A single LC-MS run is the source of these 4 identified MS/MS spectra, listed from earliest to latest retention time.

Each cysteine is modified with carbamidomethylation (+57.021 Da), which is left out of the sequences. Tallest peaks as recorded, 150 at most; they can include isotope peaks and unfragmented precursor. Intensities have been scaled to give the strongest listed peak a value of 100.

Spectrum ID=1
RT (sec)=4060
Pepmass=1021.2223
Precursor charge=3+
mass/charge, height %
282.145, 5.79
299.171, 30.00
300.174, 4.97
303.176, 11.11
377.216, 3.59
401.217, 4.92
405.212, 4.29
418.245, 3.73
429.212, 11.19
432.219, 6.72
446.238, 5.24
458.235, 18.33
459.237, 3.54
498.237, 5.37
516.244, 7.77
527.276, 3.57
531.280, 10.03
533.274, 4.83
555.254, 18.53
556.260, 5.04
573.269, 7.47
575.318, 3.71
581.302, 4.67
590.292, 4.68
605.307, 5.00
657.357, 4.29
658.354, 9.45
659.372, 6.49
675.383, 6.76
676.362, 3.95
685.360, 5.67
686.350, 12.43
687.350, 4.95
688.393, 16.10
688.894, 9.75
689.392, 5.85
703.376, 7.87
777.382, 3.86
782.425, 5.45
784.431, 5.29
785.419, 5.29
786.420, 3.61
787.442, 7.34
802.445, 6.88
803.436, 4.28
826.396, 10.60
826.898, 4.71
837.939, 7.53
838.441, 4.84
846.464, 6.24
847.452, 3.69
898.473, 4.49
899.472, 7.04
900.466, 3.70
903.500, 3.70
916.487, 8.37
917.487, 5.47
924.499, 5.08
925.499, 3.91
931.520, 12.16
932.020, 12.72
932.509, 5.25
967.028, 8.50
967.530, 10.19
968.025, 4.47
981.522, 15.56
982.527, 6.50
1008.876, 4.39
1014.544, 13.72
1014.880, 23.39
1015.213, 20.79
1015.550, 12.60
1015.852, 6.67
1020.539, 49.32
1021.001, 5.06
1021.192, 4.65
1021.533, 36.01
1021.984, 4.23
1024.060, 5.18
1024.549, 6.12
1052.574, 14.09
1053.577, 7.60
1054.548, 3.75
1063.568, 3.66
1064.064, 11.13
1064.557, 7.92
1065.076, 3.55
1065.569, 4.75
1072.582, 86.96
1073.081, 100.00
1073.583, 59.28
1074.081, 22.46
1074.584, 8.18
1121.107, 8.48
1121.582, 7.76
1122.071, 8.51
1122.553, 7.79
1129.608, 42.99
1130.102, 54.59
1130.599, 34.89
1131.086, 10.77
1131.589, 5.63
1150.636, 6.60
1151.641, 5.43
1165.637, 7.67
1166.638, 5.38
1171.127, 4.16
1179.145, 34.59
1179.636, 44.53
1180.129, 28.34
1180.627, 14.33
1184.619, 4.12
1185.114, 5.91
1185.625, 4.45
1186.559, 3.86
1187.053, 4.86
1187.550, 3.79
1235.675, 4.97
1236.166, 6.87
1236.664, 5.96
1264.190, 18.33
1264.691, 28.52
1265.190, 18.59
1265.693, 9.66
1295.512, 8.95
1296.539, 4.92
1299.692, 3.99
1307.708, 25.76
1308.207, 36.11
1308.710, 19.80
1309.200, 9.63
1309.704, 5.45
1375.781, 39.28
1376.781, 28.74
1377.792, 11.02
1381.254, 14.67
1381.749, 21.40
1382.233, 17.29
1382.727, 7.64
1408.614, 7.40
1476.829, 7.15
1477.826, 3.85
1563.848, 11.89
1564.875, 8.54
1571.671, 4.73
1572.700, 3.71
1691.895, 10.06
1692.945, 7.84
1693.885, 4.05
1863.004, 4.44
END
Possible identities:
* QGLFSGIVNPNAGIQSTPIIAGHQKVEQR with an M+2 precursor: 99%
Explained peaks: b3-NH3 = 282.145 | b3 = 299.171 | b3 isotope = 300.174 | y2 = 303.176 | internal GLFS = 405.212 | a4 = 418.245 | b4-NH3 = 429.212 | y3 = 432.219 | b4 = 446.238 | b5-NH3 = 516.244 | y4 = 531.280 | b5 = 533.274 | b6-NH3 = 573.269 | internal PNAGIQ = 581.302 | b6 = 590.292 | a7 = 675.383 | b7-H2O = 685.360 | b7-NH3 = 686.350 | b7-NH3 isotope = 687.350 | y12^2+ = 688.393 | y12^2+ isotope = 688.894 | y12^2+ 2nd isotope = 689.392 | b7 = 703.376 | y14^2+ = 782.425 | b8-H2O = 784.431 | b8-NH3 = 785.419 | b8-NH3 isotope = 786.420 | y6 = 787.442 | b8 = 802.445 | y15-NH3^2+ = 837.939 | y15-NH3^2+ isotope = 838.441 | y15^2+ = 846.464 | b9-H2O = 898.473 | b9-NH3 = 899.472 | b9 = 916.487 | b9 isotope = 917.487 | y7 = 924.499 | y7 isotope = 925.499 | y17^2+ = 931.520 | y17^2+ isotope = 932.020 | y18^2+ = 967.028 | y18^2+ isotope = 967.530 | y18^2+ 2nd isotope = 968.025 | y8 = 981.522 | y8 isotope = 982.527 | prec-H2O^3+ = 1014.544 | prec-H2O^3+ isotope = 1014.880 | prec-H2O^3+ 2nd isotope = 1015.213 | prec-H2O^3+ 3rd isotope = 1015.550 | y19^2+ = 1024.060 | y20-H2O^2+ = 1063.568 | y20-NH3^2+ = 1064.064 | y20-NH3^2+ isotope = 1064.557 | y20^2+ = 1072.582 | y20^2+ isotope = 1073.081 | y20^2+ 2nd isotope = 1073.583 | y20^2+ 3rd isotope = 1074.081 | y21^2+ = 1129.608 | y21^2+ isotope = 1130.102 | y21^2+ 2nd isotope = 1130.599 | y10 = 1165.637 | y10 isotope = 1166.638 | y22^2+ = 1179.145 | y22^2+ isotope = 1179.636 | y22^2+ 2nd isotope = 1180.129 | y22^2+ 3rd isotope = 1180.627 | y23^2+ = 1235.675 | y23^2+ isotope = 1236.166 | y23^2+ 2nd isotope = 1236.664 | y24^2+ = 1264.190 | y24^2+ isotope = 1264.691 | y24^2+ 2nd isotope = 1265.190 | y24^2+ 3rd isotope = 1265.693 | y25^2+ = 1307.708 | y25^2+ isotope = 1308.207 | y25^2+ 2nd isotope = 1308.710 | y12 = 1375.781 | y12 isotope = 1376.781 | y12 2nd isotope = 1377.792 | y26^2+ = 1381.254 | y26^2+ isotope = 1381.749 | y13 = 1476.829 | y13 isotope = 1477.826 | y14 = 1563.848 | y15 = 1691.895

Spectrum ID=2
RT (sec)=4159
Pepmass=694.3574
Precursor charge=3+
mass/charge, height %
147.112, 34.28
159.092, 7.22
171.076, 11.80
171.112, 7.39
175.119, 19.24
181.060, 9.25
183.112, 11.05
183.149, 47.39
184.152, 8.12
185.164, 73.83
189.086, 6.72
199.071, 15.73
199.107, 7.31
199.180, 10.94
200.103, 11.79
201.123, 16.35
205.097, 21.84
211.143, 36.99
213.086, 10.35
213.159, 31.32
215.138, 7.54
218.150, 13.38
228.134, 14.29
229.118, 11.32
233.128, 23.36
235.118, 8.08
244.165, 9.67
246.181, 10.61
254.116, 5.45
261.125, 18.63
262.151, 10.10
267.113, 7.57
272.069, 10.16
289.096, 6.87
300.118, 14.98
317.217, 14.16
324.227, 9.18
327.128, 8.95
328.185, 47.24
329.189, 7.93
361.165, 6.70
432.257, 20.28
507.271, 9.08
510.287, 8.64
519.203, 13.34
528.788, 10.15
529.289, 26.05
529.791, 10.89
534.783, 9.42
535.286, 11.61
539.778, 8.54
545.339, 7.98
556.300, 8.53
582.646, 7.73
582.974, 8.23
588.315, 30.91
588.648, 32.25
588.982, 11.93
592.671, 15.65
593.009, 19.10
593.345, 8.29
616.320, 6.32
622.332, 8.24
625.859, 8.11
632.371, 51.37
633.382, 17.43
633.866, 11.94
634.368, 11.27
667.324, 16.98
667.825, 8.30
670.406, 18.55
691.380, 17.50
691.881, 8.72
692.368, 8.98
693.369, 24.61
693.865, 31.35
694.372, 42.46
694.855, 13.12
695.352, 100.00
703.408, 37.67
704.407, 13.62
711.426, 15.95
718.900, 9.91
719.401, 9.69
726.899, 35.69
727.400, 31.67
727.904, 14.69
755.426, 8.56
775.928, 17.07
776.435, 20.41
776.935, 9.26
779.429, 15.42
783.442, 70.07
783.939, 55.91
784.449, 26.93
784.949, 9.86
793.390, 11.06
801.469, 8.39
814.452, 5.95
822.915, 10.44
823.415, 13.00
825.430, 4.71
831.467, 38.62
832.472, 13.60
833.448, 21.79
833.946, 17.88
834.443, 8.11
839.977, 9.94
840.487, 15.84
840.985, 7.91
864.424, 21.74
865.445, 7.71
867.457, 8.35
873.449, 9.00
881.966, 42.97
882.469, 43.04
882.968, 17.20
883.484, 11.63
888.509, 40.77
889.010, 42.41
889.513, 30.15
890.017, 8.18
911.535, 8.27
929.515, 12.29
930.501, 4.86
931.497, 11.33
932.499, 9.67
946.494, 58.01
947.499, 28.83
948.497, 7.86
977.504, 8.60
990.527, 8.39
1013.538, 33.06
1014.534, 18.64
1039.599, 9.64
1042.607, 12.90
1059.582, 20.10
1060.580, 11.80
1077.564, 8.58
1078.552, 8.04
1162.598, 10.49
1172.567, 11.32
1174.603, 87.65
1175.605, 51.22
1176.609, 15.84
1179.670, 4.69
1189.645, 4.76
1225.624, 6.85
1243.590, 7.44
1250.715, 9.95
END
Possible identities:
* ESTPDNSVAHLQEELIAVK with an M+1 precursor: 90%
Explained peaks: y1 = 147.112 | a2 = 189.086 | b2-H2O = 199.071 | y2 = 246.181 | b3-H2O = 300.118 | y3 = 317.217 | y16^3+ = 588.315 | y16^3+ isotope = 588.648 | y16^3+ 2nd isotope = 588.982 | y11^2+ = 625.859 | y13^2+ = 718.900 | y13^2+ isotope = 719.401 | y14^2+ = 775.928 | y14^2+ isotope = 776.435 | y14^2+ 2nd isotope = 776.935 | y7 = 801.469 | y15^2+ = 833.448 | y15^2+ isotope = 833.946 | y15^2+ 2nd isotope = 834.443 | y16-NH3^2+ = 873.449 | y16^2+ = 881.966 | y16^2+ isotope = 882.469 | y16^2+ 2nd isotope = 882.968 | y8 = 929.515 | y9 = 1042.607 | y10 = 1179.670 | y11 = 1250.715

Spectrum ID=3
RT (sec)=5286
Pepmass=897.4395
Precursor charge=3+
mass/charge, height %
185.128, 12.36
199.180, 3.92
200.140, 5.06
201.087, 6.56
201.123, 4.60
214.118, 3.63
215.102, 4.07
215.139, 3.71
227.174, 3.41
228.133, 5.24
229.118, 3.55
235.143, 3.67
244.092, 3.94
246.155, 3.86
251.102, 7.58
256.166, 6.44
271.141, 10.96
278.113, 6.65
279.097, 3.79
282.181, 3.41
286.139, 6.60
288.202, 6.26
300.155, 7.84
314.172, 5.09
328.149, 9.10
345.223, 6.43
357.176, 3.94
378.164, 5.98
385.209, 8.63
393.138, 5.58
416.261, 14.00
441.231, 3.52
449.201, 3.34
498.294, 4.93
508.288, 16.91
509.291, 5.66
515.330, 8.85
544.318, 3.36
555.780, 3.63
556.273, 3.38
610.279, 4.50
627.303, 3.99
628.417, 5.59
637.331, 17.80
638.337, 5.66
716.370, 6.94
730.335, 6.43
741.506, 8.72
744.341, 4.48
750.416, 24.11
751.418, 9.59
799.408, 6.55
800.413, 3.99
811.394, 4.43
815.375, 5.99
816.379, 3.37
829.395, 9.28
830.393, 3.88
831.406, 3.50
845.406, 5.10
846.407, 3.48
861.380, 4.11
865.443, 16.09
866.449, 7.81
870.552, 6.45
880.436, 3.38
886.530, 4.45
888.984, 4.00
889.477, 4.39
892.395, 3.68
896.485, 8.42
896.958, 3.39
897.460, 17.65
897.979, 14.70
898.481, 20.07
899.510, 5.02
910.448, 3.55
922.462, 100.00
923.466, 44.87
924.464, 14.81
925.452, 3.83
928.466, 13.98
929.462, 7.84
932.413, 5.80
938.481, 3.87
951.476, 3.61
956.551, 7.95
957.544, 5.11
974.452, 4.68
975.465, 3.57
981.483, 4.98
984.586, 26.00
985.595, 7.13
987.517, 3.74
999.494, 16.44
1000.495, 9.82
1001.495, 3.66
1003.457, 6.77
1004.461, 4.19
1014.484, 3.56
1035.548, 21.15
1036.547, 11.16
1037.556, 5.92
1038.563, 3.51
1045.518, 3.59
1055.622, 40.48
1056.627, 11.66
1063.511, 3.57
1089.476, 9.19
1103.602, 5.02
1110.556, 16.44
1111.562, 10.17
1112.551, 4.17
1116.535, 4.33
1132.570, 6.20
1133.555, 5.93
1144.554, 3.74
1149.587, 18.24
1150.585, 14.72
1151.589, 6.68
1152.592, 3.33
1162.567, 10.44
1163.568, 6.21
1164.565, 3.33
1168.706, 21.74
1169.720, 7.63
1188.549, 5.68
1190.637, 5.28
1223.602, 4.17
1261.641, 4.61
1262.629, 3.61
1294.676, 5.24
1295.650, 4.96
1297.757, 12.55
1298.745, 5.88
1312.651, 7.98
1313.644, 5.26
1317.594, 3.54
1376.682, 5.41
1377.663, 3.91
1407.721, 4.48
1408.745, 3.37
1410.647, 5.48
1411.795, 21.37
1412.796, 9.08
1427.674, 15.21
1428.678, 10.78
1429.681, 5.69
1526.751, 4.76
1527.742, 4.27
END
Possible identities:
* ALAELDSEVAYVDYNIGDIEGYIR with an M+2 precursor: 99%
Explained peaks: b2 = 185.128 | internal NI-CO = 200.140 | internal AE = 201.087 | internal LD-CO = 201.123 | internal VD = 215.102 | internal NI = 228.133 | internal LD = 229.118 | internal DY-CO = 251.102 | b3 = 256.166 | internal YN = 278.113 | internal DY = 279.097 | internal IGD = 286.139 | y2 = 288.202 | internal EVA = 300.155 | internal LAE = 314.172 | internal YVD = 378.164 | b4 = 385.209 | internal DYN = 393.138 | internal AYVD = 449.201 | b5 = 498.294 | y4 = 508.288 | y4 isotope = 509.291 | y5 = 637.331 | y5 isotope = 638.337 | y6 = 750.416 | y6 isotope = 751.418 | b8-H2O = 811.394 | b8 = 829.395 | b8 isotope = 830.393 | y14^2+ = 845.406 | y7 = 865.443 | y7 isotope = 866.449 | b9-H2O = 910.448 | y8 = 922.462 | y8 isotope = 923.466 | y8 2nd isotope = 924.464 | b9 = 928.466 | b9 isotope = 929.462 | b10-H2O = 981.483 | b10 = 999.494 | b10 isotope = 1000.495 | b10 2nd isotope = 1001.495 | y9 = 1035.548 | y9 isotope = 1036.547 | y9 2nd isotope = 1037.556 | y9 3rd isotope = 1038.563 | y10-NH3 = 1132.570 | b11-H2O = 1144.554 | y10 = 1149.587 | y10 isotope = 1150.585 | y10 2nd isotope = 1151.589 | y10 3rd isotope = 1152.592 | b11 = 1162.567 | b11 isotope = 1163.568 | b11 2nd isotope = 1164.565 | b12 = 1261.641 | y11 = 1312.651 | y11 isotope = 1313.644 | y12-NH3 = 1410.647 | y12 = 1427.674 | y12 isotope = 1428.678 | y12 2nd isotope = 1429.681 | y13 = 1526.751 | y13 isotope = 1527.742

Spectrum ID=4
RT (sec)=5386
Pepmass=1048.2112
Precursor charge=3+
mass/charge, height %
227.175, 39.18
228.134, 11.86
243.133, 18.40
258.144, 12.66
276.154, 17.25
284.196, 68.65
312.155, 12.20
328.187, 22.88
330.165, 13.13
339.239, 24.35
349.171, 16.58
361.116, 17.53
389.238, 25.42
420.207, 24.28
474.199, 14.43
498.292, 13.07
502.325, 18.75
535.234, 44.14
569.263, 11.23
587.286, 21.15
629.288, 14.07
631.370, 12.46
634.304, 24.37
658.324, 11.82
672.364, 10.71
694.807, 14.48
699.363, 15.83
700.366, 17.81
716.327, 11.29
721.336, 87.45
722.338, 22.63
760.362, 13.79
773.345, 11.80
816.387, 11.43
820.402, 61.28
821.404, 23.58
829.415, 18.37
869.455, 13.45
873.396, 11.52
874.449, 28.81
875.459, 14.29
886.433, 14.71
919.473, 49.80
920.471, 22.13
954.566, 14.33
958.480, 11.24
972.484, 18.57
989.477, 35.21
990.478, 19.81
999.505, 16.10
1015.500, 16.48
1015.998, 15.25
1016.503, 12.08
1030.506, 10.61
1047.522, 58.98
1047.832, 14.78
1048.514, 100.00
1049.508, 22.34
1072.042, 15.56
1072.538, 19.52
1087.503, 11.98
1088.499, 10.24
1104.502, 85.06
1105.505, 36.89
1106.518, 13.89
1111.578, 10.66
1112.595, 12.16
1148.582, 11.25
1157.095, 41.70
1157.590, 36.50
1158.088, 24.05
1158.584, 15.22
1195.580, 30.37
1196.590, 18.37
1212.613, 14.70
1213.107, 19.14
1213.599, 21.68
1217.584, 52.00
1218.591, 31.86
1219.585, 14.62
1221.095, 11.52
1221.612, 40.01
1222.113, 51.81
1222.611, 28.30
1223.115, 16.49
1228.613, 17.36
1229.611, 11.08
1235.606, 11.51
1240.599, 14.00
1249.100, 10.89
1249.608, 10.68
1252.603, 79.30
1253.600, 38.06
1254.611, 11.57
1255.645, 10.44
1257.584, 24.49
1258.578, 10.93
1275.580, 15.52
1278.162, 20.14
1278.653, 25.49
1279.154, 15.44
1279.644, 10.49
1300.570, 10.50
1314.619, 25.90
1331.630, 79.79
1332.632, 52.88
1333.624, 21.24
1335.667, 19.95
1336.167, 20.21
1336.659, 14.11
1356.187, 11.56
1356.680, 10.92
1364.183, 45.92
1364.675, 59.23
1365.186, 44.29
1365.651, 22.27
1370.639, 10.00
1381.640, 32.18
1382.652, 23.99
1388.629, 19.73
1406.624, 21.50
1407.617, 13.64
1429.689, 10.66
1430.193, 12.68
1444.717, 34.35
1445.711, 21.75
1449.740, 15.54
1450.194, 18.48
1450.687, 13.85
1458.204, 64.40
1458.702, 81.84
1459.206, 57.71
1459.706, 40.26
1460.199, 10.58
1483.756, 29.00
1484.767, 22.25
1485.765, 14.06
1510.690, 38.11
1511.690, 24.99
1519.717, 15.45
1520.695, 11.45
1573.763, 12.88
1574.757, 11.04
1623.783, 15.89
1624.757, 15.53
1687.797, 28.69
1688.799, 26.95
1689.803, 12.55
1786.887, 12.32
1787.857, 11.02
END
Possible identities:
* LLGMGDIEGLIDKVNELNLDDNEELLEK with an M+1 precursor: 90%
Explained peaks: b2 = 227.175 | internal LN = 228.134 | internal IE = 243.133 | y2-H2O = 258.144 | y2 = 276.154 | b3 = 284.196 | internal GMGD = 361.116 | y3 = 389.238 | y4 = 502.325 | b6 = 587.286 | y5 = 631.370 | b7 = 700.366 | b8 = 829.415 | y7 = 874.449 | y7 isotope = 875.459 | b9 = 886.433 | y8 = 989.477 | y8 isotope = 990.478 | b10 = 999.505 | y17^2+ = 1015.500 | y17^2+ isotope = 1015.998 | y17^2+ 2nd isotope = 1016.503 | y18^2+ = 1072.042 | y18^2+ isotope = 1072.538 | y9 = 1104.502 | y9 isotope = 1105.505 | b11 = 1112.595 | y20-NH3^2+ = 1148.582 | y20^2+ = 1157.095 | y20^2+ isotope = 1157.590 | y20^2+ 2nd isotope = 1158.088 | y20^2+ 3rd isotope = 1158.584 | y21-H2O^2+ = 1212.613 | y21-H2O^2+ isotope = 1213.107 | y21-H2O^2+ 2nd isotope = 1213.599 | y10 = 1217.584 | y10 isotope = 1218.591 | y10 2nd isotope = 1219.585 | y21^2+ = 1221.612 | y21^2+ isotope = 1222.113 | y21^2+ 2nd isotope = 1222.611 | y21^2+ 3rd isotope = 1223.115 | y22^2+ = 1278.162 | y22^2+ isotope = 1278.653 | y22^2+ 2nd isotope = 1279.154 | y11-NH3 = 1314.619 | y11 = 1331.630 | y11 isotope = 1332.632 | y11 2nd isotope = 1333.624 | y23^2+ = 1335.667 | y23^2+ isotope = 1336.167 | y23^2+ 2nd isotope = 1336.659 | y24^2+ = 1364.183 | y24^2+ isotope = 1364.675 | y24^2+ 2nd isotope = 1365.186 | y25^2+ = 1429.689 | y25^2+ isotope = 1430.193 | y12 = 1444.717 | y12 isotope = 1445.711 | y26^2+ = 1458.204 | y26^2+ isotope = 1458.702 | y26^2+ 2nd isotope = 1459.206 | y26^2+ 3rd isotope = 1459.706 | y13 = 1573.763 | y13 isotope = 1574.757 | y14 = 1687.797 | y14 isotope = 1688.799 | y14 2nd isotope = 1689.803 | y15 = 1786.887

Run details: The sample was prepared from Nasonia vitripennis. Proteins were proteolysed with trypsin. Instrument | Q Exactive HF.